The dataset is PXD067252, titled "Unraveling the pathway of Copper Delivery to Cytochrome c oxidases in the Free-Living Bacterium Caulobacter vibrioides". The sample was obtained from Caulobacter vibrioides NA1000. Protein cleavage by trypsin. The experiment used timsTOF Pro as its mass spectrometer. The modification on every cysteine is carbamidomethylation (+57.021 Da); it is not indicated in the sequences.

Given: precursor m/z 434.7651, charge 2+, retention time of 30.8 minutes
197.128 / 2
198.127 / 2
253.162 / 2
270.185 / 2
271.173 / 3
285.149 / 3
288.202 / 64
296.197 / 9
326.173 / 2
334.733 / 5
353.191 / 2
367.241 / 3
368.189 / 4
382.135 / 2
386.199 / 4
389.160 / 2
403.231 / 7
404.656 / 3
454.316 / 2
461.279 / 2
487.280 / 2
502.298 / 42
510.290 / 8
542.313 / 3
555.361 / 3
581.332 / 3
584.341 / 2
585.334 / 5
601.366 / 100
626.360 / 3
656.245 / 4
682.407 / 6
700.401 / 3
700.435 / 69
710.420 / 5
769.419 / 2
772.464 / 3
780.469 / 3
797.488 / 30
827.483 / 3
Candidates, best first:
1. APVVVDLR (99%)
Chemical formula: C39H69N11O11 | Mass error: -2.5 ppm | Bonds covered: 6 of 7 | Organism: Caulobacter vibrioides | Precursor neutral mass: 867.516 Da | Residues whose order the peaks leave open: L7-R8
What each peak is: 197.128 -> int(PV), 271.173 -> y2-NH3, 288.202 -> y2, 296.197 -> int(PVV), 367.241 -> b4, 386.199 -> y3-NH3, 403.231 -> y3, 502.298 -> y4, 510.290 -> int(PVVVD), 581.332 -> b6, 584.341 -> y5-NH3, 601.366 -> y5, 700.435 -> y6, 780.469 -> y7-NH3, 797.488 -> y7